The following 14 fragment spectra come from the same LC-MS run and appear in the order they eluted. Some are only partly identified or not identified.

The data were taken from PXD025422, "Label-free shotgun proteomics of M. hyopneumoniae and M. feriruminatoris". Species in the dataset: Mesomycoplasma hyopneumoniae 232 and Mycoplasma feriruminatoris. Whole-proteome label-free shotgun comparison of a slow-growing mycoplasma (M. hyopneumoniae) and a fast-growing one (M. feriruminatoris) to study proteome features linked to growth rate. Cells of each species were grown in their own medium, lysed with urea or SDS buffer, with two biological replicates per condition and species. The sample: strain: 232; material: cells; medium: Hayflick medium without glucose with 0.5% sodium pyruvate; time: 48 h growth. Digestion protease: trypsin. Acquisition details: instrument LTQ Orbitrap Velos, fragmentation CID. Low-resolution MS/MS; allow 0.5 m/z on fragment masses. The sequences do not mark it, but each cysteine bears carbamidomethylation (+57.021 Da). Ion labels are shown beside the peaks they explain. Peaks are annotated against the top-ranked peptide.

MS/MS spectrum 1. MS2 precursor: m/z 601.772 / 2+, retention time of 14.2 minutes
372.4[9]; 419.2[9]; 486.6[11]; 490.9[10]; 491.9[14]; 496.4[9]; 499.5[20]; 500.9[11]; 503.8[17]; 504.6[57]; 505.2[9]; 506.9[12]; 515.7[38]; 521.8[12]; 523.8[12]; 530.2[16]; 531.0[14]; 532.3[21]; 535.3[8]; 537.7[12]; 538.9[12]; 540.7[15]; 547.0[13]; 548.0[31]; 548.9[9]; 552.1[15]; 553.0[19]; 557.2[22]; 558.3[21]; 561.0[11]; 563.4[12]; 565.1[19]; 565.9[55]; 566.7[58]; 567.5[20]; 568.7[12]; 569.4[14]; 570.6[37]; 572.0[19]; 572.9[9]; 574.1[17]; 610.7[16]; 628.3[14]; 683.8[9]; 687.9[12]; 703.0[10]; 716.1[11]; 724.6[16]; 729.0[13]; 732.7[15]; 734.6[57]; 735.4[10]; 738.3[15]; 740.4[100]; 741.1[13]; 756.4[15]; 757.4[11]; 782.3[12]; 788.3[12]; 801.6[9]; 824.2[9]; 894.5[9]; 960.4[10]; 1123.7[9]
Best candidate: unidentified

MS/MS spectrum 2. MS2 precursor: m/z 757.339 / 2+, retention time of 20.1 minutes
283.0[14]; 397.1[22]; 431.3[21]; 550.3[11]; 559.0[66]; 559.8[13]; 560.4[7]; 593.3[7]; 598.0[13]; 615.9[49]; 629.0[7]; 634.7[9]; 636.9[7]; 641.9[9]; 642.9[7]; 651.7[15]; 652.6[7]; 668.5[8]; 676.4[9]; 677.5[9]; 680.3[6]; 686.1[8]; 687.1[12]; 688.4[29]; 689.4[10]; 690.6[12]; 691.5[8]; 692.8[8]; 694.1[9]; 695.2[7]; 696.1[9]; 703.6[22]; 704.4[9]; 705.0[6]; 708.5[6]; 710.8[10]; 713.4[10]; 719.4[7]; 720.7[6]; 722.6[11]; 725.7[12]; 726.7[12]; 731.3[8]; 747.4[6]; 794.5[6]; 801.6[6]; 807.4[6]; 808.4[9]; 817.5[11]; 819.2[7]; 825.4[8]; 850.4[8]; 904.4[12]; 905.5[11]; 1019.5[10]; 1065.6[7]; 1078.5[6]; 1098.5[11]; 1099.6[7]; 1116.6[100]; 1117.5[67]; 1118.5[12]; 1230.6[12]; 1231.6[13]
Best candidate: not identified

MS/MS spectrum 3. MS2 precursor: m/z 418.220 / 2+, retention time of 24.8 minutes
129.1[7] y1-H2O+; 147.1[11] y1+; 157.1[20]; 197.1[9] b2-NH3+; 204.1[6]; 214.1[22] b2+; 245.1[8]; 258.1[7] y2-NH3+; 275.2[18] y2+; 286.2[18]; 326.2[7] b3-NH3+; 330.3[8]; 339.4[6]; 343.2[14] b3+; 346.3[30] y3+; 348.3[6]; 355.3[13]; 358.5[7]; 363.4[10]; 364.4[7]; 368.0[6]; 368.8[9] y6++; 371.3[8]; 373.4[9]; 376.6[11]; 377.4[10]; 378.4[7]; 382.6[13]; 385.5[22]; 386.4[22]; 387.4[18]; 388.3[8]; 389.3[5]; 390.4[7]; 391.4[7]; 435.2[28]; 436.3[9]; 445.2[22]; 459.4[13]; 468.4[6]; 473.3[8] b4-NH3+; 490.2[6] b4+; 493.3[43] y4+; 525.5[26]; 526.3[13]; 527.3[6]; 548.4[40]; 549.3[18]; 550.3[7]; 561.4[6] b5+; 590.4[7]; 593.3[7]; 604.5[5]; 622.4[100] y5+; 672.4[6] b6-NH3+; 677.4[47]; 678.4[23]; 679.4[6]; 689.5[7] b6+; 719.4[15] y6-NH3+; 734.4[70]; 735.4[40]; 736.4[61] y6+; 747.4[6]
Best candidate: VNEFAQK [98%]
Mods: none | Calculated mass: 834.4236 Da | Explained intensity: 37% | Source protein: Uncharacterized protein (mhp107, Q601U4)

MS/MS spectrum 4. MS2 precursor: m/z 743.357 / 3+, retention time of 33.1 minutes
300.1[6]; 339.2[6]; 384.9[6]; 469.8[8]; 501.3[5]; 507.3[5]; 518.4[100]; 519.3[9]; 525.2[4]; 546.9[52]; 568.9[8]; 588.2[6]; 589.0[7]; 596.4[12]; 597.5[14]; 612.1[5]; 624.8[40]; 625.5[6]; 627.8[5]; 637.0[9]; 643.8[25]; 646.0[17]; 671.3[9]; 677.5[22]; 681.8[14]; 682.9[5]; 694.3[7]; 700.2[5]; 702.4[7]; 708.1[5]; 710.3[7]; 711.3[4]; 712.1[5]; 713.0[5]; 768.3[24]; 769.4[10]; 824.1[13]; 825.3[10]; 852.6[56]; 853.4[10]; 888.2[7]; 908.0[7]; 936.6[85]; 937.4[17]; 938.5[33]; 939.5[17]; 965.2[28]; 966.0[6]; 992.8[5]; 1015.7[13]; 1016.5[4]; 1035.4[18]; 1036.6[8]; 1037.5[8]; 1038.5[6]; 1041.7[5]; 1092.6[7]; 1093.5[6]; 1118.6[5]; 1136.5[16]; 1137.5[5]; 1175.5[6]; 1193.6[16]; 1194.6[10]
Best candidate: no confident match

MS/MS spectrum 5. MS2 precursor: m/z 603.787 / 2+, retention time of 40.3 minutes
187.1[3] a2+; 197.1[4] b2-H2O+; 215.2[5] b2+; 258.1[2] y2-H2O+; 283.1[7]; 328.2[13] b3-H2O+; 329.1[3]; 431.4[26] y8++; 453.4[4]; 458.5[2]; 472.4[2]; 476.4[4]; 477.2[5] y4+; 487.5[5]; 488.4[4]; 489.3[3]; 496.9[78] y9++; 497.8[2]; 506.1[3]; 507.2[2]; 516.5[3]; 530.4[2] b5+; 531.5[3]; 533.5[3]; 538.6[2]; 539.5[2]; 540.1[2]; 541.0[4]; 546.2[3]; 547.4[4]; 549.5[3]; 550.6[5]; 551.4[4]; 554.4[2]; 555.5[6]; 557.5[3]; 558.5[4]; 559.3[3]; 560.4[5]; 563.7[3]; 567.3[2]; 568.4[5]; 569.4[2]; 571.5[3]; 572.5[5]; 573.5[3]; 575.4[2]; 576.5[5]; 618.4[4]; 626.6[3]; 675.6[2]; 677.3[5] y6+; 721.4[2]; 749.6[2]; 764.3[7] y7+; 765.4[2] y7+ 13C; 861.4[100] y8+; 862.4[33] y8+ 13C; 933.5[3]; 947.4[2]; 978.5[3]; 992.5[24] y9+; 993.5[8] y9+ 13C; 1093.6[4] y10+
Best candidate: ITMPSAESNEK [95%]
Mods: none | Calculated mass: 1205.5598 Da | Explained intensity: 68% | Source protein: DUF1410 domain-containing protein (mhp447, Q600K8)

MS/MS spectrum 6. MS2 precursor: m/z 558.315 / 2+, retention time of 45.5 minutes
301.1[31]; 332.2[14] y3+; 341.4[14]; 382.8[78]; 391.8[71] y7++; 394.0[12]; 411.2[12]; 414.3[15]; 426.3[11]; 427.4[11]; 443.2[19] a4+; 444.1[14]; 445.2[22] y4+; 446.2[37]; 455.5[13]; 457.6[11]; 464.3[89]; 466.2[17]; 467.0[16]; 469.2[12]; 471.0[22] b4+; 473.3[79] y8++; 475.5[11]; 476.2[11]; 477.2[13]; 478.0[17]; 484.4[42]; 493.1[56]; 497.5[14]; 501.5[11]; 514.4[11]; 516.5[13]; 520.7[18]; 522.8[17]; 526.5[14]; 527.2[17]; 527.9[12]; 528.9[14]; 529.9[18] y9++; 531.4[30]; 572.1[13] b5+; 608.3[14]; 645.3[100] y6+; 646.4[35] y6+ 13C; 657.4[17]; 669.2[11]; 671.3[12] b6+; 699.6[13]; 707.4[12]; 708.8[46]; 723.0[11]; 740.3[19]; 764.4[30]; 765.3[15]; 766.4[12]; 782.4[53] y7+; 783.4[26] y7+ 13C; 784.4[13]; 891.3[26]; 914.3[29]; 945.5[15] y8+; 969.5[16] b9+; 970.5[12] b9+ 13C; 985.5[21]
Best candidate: GLYHTVLNAK [95%]
Mods: none | Calculated mass: 1114.6135 Da | Explained intensity: 34% | Source protein: Protein translocase subunit SecA (secA, Q601A7)

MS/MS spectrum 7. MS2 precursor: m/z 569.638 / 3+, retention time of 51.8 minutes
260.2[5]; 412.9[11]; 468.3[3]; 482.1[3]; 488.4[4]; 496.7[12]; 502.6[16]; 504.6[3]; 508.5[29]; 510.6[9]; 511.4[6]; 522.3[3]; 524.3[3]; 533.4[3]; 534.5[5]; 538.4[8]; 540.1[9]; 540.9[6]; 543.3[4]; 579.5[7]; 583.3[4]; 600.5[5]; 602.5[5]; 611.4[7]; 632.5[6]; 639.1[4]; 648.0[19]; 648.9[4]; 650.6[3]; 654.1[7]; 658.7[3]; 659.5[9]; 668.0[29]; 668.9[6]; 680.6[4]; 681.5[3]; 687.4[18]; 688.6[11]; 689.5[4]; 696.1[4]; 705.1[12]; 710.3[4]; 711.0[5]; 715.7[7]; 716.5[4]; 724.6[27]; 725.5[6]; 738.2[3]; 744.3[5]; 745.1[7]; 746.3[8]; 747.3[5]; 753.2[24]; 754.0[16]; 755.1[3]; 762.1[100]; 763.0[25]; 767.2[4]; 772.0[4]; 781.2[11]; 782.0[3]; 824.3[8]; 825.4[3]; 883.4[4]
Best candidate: no reliable match

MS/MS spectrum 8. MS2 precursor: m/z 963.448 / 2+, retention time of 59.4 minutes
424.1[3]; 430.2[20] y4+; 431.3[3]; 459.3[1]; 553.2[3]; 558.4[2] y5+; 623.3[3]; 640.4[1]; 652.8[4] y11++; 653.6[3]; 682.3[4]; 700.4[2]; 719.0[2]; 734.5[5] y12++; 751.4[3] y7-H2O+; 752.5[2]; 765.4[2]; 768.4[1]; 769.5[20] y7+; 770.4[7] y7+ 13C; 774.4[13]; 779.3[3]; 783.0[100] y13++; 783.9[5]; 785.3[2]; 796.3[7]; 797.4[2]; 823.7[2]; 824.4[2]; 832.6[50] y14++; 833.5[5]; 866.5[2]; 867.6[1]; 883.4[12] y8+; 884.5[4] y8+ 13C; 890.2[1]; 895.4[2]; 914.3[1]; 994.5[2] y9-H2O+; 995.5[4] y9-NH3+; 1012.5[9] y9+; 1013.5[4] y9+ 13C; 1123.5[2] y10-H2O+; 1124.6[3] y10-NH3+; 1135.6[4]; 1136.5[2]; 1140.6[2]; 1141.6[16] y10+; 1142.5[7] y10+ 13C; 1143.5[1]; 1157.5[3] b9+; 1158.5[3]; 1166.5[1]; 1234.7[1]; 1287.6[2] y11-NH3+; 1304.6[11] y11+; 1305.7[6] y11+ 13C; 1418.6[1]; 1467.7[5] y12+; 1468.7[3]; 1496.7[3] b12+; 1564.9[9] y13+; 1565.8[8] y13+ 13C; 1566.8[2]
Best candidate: FDVPYYEENPNKPGEK [99%]
Mods: none | Calculated mass: 1924.8843 Da | Explained intensity: 76% | Source protein: Transcription termination/antitermination protein NusG (nusG, Q5ZZQ0)

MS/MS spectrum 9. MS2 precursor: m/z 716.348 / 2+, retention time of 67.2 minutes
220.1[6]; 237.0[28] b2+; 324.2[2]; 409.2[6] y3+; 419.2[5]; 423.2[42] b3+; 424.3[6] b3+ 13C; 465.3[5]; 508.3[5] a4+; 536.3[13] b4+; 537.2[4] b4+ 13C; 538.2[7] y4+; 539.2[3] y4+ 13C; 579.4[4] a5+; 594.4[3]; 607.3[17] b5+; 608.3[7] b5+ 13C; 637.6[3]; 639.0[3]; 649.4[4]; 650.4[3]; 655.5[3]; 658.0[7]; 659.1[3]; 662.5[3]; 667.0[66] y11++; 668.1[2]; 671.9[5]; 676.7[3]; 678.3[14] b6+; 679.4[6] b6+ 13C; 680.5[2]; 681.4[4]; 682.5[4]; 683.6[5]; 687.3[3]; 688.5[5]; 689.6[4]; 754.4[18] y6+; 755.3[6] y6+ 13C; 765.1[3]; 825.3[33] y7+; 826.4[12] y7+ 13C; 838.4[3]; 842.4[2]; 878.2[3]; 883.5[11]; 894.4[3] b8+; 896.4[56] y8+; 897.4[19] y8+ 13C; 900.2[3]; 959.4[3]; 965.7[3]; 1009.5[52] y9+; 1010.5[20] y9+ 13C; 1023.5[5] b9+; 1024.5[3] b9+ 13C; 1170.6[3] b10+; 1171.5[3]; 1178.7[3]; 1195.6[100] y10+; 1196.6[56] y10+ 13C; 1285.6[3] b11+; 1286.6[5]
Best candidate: VHWLAASEEFDK [99%]
Mods: none | Calculated mass: 1430.6830 Da | Explained intensity: 83% | Source protein: DNA-directed RNA polymerase subunit beta (rpoB, Q5ZZS1)

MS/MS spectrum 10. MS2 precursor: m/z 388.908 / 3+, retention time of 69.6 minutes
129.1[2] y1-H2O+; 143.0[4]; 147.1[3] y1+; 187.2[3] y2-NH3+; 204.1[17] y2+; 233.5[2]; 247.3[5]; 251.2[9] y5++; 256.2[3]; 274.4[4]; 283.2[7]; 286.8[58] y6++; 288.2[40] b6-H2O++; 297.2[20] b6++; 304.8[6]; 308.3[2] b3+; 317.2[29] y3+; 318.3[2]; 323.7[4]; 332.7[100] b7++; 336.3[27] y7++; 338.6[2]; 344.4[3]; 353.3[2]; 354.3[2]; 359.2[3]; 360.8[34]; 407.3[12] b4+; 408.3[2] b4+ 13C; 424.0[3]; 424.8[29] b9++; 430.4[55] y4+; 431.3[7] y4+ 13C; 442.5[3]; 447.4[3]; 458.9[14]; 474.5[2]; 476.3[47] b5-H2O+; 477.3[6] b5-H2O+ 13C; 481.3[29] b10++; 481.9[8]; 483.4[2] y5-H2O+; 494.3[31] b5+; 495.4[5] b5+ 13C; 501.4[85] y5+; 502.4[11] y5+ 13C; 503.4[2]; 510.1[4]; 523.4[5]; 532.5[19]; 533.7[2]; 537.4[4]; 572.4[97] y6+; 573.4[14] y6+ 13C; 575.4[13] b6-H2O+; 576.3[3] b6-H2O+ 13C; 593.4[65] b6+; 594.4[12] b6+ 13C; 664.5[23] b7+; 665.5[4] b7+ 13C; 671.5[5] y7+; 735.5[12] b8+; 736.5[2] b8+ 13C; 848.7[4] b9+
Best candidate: HAVVSVAAILGK [99%]
Mods: none | Calculated mass: 1163.7026 Da | Explained intensity: 85% | Source protein: Dihydrolipoyl dehydrogenase (pdhD, Q600F1)

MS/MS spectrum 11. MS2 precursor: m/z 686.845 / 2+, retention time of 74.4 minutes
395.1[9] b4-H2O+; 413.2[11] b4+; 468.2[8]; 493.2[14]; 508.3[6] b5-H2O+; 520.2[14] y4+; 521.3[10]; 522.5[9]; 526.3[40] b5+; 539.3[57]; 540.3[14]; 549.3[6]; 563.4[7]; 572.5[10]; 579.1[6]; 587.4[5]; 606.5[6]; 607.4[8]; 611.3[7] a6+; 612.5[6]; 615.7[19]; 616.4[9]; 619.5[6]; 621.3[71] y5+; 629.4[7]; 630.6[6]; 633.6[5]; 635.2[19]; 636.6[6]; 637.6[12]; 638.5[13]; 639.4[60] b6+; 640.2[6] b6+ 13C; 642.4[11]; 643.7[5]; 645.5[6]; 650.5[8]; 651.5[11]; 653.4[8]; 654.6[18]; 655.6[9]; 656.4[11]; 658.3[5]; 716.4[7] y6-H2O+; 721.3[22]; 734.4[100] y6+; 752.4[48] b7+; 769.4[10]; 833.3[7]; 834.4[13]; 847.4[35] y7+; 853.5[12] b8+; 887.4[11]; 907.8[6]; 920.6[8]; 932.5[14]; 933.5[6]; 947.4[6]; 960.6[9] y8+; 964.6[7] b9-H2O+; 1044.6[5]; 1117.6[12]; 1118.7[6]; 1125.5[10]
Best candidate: [Gln->pyro-Glu]-QATELIITEDEK [90%]
Mods: cyclisation to pyroglutamate on the N-terminus | Calculated mass: 1371.6769 Da | Explained intensity: 47% | Source protein: Uncharacterized protein (mhp487, Q600G8)

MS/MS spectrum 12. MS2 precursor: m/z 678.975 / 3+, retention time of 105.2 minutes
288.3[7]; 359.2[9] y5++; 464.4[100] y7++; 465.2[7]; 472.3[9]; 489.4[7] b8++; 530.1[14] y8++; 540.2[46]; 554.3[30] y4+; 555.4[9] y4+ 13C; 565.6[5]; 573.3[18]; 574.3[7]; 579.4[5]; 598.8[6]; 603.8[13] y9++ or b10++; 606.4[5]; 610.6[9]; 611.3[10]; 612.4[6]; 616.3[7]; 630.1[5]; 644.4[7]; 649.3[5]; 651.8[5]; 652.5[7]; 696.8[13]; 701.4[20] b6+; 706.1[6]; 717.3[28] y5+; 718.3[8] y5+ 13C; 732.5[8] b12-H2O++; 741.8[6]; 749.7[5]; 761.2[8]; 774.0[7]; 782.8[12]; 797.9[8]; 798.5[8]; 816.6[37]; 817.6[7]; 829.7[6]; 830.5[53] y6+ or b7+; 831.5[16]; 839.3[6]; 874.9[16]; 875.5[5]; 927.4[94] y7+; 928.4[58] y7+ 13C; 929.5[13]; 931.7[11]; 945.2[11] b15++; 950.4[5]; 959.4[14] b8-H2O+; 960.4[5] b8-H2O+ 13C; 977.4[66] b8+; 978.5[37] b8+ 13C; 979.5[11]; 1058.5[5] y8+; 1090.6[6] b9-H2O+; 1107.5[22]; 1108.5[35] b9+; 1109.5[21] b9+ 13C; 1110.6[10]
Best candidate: TPEEMLEFMPIYEYDK [90%]
Mods: none | Calculated mass: 2033.9002 Da | Explained intensity: 61% | Source protein: Lipase-esterase (lip3, Q601F4)

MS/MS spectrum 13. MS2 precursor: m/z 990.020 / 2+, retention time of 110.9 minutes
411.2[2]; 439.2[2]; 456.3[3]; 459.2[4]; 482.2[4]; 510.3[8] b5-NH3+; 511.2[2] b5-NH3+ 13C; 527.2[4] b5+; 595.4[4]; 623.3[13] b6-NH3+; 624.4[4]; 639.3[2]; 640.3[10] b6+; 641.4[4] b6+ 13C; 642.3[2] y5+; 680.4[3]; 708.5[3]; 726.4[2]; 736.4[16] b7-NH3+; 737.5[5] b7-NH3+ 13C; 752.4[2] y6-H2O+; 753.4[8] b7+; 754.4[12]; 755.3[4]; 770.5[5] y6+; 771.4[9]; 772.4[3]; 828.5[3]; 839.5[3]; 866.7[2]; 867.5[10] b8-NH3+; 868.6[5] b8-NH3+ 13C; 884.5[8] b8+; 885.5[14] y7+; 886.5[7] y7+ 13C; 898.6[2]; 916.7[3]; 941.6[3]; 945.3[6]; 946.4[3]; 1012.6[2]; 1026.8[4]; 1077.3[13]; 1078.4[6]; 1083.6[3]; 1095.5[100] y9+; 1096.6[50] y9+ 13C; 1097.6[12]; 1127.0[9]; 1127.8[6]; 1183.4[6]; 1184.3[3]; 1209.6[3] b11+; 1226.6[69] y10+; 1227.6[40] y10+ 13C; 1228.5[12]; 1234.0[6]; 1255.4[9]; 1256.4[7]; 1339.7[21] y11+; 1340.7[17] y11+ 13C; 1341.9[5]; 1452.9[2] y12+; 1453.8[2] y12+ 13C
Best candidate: LAIDNLIMPIDQSNFFK [90%]
Mods: none | Calculated mass: 1978.0234 Da | Explained intensity: 69% | Source protein: ABC transporter ATP binding protein (mhp023, Q602C7)

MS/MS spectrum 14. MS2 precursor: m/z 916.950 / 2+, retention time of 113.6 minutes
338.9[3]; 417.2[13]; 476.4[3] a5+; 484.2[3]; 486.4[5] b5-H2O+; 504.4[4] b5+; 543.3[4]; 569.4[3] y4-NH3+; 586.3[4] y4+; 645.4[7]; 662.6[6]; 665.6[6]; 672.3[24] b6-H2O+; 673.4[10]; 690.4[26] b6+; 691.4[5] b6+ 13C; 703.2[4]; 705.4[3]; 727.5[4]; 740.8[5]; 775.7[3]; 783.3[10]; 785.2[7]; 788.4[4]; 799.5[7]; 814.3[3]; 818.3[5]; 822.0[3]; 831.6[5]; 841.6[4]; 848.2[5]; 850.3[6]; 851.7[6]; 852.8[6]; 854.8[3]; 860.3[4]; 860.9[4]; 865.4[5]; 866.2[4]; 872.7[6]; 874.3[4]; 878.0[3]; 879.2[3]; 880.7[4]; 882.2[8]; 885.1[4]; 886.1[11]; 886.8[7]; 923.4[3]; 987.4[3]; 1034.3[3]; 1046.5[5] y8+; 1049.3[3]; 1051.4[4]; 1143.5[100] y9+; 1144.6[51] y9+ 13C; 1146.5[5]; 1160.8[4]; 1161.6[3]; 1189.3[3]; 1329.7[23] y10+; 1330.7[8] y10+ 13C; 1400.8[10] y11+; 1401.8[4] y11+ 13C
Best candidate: TALFAWPEPFSFYEK [95%]
Mods: none | Calculated mass: 1831.8821 Da | Explained intensity: 53% | Source protein: peptide chain release factor N(5)-glutamine methyltransferase (hemK, Q601G0)